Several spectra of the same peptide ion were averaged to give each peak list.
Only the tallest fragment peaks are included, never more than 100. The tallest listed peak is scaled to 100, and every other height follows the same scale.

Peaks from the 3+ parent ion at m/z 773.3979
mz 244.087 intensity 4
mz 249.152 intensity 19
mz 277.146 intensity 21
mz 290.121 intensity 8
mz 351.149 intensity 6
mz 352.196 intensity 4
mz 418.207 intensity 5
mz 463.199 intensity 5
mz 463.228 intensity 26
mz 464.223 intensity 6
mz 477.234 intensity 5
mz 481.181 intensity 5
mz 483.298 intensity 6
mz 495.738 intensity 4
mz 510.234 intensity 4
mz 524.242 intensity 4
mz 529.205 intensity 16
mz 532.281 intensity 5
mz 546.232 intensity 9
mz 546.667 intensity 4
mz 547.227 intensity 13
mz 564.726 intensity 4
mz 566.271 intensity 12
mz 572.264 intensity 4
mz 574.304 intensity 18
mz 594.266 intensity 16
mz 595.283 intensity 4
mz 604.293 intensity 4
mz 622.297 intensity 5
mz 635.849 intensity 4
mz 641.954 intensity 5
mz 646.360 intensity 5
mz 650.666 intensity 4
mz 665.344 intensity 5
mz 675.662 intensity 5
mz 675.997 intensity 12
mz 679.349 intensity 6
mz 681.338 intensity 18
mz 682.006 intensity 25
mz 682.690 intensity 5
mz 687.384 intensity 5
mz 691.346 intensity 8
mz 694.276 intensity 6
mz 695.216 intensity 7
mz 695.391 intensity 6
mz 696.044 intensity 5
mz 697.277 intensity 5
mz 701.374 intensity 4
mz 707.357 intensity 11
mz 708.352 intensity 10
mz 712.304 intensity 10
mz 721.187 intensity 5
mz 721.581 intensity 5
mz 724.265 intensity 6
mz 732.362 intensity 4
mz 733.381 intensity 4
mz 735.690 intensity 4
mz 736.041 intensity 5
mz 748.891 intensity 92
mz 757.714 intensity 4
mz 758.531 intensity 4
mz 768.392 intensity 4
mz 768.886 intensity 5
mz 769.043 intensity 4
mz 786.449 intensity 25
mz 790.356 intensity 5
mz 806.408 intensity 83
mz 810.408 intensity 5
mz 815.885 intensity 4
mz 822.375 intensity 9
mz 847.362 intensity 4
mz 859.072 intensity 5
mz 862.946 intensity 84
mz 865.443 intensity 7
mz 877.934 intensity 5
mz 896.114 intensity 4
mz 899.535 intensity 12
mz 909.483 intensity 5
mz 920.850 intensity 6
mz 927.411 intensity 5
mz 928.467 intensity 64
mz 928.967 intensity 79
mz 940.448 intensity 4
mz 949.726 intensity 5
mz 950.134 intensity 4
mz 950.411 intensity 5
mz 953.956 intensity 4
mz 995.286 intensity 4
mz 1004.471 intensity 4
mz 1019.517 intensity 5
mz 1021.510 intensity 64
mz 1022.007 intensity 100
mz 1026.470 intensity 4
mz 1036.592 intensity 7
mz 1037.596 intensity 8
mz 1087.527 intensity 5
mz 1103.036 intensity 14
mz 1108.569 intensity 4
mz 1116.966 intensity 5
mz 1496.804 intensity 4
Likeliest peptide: IYWMLDPAYEHIVLVHYR (99%)
Modifications: none
Theoretical neutral mass: 2317.1718 Da
Order not fixed by the main ion series: P7-E10, V15-R18
Fragment ions: b3+ 463.23 | b3+ iso1 464.22 | internal YWM 481.18 | internal WMLD 546.23 | a4+ 566.27 | y4+ 574.30 | b4+ 594.27 | a5+ 679.35 | y16+++ 681.34 | y5+ 687.38 | b5+ 707.36 | b5+ iso1 708.35 | y17+++ 735.69 | y12++ 748.89 | y6+ 786.45 | y13++ 806.41 | b6+ 822.38 | y14++ 862.95 | y7+ 899.54 | y15++ 928.47 | y15++ iso1 928.97 | y16++ 1021.51 | y16++ iso1 1022.01 | y8+ 1036.59 | y8+ iso1 1037.60 | y17++ 1103.04

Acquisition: The sample was prepared from Zea mays. Peptides were fragmented with CID.